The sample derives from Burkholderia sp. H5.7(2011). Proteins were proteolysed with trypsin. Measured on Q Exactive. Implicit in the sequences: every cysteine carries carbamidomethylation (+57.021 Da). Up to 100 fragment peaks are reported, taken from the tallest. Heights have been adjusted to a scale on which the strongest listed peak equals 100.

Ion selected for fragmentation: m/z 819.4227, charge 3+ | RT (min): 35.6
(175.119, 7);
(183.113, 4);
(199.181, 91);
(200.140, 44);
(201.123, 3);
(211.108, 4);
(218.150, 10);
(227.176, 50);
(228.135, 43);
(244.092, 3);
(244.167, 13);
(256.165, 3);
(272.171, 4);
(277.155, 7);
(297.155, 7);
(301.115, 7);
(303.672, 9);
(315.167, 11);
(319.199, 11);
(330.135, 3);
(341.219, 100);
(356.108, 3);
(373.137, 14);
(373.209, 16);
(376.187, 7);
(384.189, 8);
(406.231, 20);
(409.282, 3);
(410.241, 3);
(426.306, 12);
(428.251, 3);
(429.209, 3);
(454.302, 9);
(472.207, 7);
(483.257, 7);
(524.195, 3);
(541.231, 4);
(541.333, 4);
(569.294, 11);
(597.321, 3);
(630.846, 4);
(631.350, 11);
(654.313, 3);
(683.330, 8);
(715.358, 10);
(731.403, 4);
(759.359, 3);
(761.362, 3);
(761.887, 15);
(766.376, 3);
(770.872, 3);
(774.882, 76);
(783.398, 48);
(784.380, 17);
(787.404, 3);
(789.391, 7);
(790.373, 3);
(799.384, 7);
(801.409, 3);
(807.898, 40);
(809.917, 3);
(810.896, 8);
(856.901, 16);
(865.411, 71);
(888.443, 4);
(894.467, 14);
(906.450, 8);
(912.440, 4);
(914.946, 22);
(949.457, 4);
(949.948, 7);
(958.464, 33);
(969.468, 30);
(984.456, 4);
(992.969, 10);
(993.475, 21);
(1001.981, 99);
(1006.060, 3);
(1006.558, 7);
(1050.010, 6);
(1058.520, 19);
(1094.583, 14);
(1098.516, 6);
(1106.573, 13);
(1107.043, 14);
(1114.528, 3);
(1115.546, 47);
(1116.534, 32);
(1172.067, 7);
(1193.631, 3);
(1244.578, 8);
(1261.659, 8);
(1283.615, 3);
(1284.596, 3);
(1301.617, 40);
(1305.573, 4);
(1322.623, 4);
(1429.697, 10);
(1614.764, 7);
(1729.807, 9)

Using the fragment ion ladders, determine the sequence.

The precursor, m/z 819.4227 with charge state 3+, has neutral mass 2455.246 Da.

y ladder from the C-terminus, baseline water + proton = 19.018:
y2 218.150: +199.132 = a gap that fits A + K (order open)
y3 319.199: +101.049 = T
y4 406.231: +87.032 = S
y5 569.294: +163.063 = Y
y6 683.330: +114.036 = N
y7 784.380: +101.050 = T
y8 912.440: +128.060 = Q
y9 969.468: +57.028 = G
y10 1116.534: +147.066 = F
y11 1244.578: +128.044 = Q
y12 1301.617: +57.039 = G
y13 1429.697: +128.080 = K
y15 1614.764: +185.067 = a gap that fits A + N, or G + Q (order open)
y16 1729.807: +115.043 = a mass that would fit D
Delta mass, final y ion to intact peptide (MH+): 726.45 = an unassigned stretch

The b-ion series, read from the N-terminus, with a start of 1.007 (one proton):
b2 227.176: +226.169 = a mass that would fit L/I + L/I
b3 341.219: +114.043 = N
b4 454.302: +113.083 = L/I
b5 541.333: +87.031 = S

Given the precursor mass, the b ion at 541.333 and the y ion at 1729.807 break bonds that are 186.12 apart: an unassigned stretch

From these steps alone: [226.169 Da]NLS[186.12 Da][115.043 Da][185.067 Da]KGQFGQTNYST[199.132 Da]. I and L are not distinguished.

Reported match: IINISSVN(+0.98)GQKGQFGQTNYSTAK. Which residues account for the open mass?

226.169: II, 226.168 by calculation
186.12: SV, 186.100 by calculation
115.043: N(+0.98), 115.027 by calculation
185.067: GQ, 185.080 by calculation
199.132: AK, 199.132 by calculation
The peptide's calculated mass is 2455.234 Da.

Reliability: very high
Ion assignments:
199.18 a2
200.14 y2-18
201.12 y2-17
218.15 y2
227.18 b2
228.14 int(IN)
297.16 int(NIS-18)
301.12 int(N(+0.98)GQ)
315.17 int(NIS)
319.20 y3
341.22 b3
384.19 y7-17^2+
406.23 y4
426.31 a4
428.25 int(INIS)
429.21 int(N(+0.98)GQK)
454.30 b4
541.33 b5
569.29 y5
683.33 y6
715.36 y13^2+
766.38 y7-18
770.87 y14-17^2+
784.38 y7
799.38 y15-17^2+
807.90 y15^2+
856.90 y16-17^2+
865.41 y16^2+
912.44 y8
914.95 y17^2+
949.46 y18-18^2+
949.95 y18-17^2+
958.46 y18^2+
969.47 y9
992.97 y19-18^2+
993.48 y19-17^2+
1001.98 y19^2+
1050.01 y20-17^2+
1058.52 y20^2+
1098.52 y10-18
1107.04 y21-17^2+
1115.55 y21^2+
1116.53 y10
1172.07 y22^2+
1244.58 y11
1283.62 y12-18
1284.60 y12-17
1301.62 y12
1429.70 y13
1614.76 y15
1729.81 y16